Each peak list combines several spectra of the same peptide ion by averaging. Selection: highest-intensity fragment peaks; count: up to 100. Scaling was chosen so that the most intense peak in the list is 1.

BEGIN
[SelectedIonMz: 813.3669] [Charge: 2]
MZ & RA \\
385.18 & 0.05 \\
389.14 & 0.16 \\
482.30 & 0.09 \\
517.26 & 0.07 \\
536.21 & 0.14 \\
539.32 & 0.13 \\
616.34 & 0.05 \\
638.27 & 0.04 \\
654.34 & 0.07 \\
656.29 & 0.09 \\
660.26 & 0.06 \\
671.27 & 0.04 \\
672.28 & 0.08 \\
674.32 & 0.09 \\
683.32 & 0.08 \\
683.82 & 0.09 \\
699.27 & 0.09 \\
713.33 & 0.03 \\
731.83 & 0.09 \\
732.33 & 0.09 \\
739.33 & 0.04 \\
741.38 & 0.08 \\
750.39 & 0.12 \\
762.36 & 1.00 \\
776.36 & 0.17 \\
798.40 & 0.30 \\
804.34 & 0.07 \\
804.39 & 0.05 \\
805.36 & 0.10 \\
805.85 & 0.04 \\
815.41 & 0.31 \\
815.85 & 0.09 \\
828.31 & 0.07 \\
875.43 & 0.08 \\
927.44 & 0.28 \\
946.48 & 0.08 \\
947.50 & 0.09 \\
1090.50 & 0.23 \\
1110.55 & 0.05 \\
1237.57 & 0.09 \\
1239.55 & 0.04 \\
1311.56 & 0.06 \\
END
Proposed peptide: MEQFYEGSDGPPLR [0.99]
PTMs: none | Share of listed intensity explained: 42% | Backbone bonds with an ion: 9 of 13 | Order taken from the database: M1-E2, P11-R14
Marked peaks:
482.30 → y4
539.32 → y5 +G
654.34 → y6 +D
741.38 → y7 +S
798.40 → y8 +G
927.44 → y9 +E
1090.50 → y10 +Y
1237.57 → y11 +F
683.32 → y12++ +Q
389.14 → b3 +MEQ
536.21 → b4 +F
699.27 → b5 +Y
828.31 → b6 +E
674.32 → y12-H2O++
739.33 → y13-NH3++
671.27 → a5
804.34 → parent-H2O++
683.82 → y12++ isotope

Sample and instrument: The analysed material came from Zea mays. Fragmentation used: CID.